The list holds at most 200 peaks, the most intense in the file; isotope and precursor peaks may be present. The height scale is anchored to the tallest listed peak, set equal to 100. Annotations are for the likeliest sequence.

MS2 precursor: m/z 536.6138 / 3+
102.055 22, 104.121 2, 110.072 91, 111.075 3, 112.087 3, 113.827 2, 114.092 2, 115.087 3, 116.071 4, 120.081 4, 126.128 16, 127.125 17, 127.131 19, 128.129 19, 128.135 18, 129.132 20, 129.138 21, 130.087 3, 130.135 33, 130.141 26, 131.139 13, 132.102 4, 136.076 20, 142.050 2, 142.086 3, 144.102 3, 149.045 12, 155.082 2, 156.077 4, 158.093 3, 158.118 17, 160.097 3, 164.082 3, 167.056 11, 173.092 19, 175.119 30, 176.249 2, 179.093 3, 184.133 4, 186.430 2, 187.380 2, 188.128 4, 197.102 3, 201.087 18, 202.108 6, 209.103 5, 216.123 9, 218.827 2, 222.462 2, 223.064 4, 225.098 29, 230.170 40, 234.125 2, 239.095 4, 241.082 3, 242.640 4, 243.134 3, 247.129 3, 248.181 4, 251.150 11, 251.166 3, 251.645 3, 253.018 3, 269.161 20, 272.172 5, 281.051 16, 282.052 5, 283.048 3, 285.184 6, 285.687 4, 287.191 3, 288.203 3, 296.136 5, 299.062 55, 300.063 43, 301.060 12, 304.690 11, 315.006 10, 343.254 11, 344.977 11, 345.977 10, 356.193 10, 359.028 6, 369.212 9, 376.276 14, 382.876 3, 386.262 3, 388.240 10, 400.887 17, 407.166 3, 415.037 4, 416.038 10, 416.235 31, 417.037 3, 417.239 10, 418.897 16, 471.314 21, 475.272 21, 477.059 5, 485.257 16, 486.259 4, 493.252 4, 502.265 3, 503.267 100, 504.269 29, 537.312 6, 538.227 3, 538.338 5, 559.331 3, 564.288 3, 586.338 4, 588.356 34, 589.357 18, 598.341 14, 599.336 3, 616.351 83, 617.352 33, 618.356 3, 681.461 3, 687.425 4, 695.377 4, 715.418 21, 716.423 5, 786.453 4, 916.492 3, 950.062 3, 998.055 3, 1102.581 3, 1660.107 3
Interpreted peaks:
132.102 → y1 +L
269.161 → y2 +H
356.193 → y3 +S
493.252 → y4 +H
247.129 → y4++
564.288 → y5 +A
287.191 → b1 +[TMT6plex]-G
416.235 → b2 +E
503.267 → b3 +S
616.351 → b4 +L
715.418 → b5 +V
786.453 → b6 +A
114.092 → y1-H2O
251.150 → y2-H2O
485.257 → b3-H2O
598.341 → b4-H2O
388.240 → a2
475.272 → a3
588.356 → a4
687.425 → a5
296.136 → internal AHS
102.055 → Imm-E
110.072 → Imm-H
230.170 → cleaved tag
126.128 → reporter
127.125 → reporter
127.131 → reporter
128.129 → reporter
128.135 → reporter
129.132 → reporter
129.138 → reporter
130.135 → reporter
130.141 → reporter
131.139 → reporter
111.075 → Imm-H 13C
417.239 → b2 13C
486.259 → b3-H2O 13C
504.269 → b3 13C
589.357 → a4 13C
617.352 → b4 13C
618.356 → b4 13C2
716.423 → b5 13C
Top candidate: [TMT6plex]-GESLVAEEAHSHL (near certain)
Mods: a TMT 6/10/11-plex tag on the N-terminus | Mass error: +2.6 ppm | Backbone bonds with an ion: 11 of 12 | Protein: Obscurin (Obscn, A2AAJ9) | Protein positions: 6462-6474 | Neutral mass: 1606.820 Da | Peptide ends: one end was not made by the enzyme | Order taken from the database: none

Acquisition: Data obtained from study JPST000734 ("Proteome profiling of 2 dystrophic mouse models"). The sample is from Mus musculus. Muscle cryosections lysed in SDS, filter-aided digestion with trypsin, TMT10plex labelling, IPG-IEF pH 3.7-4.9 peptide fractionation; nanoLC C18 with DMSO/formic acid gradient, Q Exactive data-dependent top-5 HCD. Sample details: strain: C57BL/6 background; material: tibialis anterior muscle; health: mixed: healthy and Duchenne muscular dystrophy models; time: 80 weeks of age; multiplexed genotypes: wild type, mdx, mdx52 (3 mice each); fraction: IEF fraction 61. Protease used: trypsin. Acquisition: HCD on Q Exactive.